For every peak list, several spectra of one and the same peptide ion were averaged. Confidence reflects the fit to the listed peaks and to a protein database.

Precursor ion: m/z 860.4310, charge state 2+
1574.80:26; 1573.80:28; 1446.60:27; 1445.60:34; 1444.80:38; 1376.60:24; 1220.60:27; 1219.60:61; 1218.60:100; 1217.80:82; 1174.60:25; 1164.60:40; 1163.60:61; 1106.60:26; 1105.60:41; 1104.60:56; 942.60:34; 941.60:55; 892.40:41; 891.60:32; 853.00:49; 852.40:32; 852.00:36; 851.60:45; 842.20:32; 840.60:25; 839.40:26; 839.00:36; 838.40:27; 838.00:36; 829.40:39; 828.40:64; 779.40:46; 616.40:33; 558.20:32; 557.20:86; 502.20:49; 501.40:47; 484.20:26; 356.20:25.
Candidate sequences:
1. TSRPDTAVIYNPEEK: 99%
Calculated mass: 1718.8475 Da
Intensity explained: 62%
Bond coverage: 7 of 14
Order taken from the database: T1-D5, T6-V8, P12-E13
Annotated peaks:
| m/z | ion |
|---|---|
| 356.20 | b(7)-18(2+) |
| 484.20 | y(4)-18 |
| 502.20 | y(4) |
| 557.20 | b(5) |
| 558.20 | b(5) isotope |
| 616.40 | y(5) |
| 779.40 | y(6) |
| 828.40 | b(8) |
| 829.40 | b(8) isotope |
| 851.60 | parent-18(2+) |
| 892.40 | y(7) |
| 941.60 | b(9) |
| 942.60 | b(9) isotope |
| 1104.60 | b(10) |
| 1105.60 | b(10) isotope |
| 1163.60 | y(10) |
| 1164.60 | y(10) isotope |
| 1218.60 | b(11) |
| 1219.60 | b(11) isotope |
| 1444.80 | b(13) |
| 1573.80 | b(14) |
| 1574.80 | b(14) isotope |

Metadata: The sample material stems from Danio rerio. Ion dissociation was performed by CID. Fragments were measured at unit resolution, so match them within 0.5 m/z.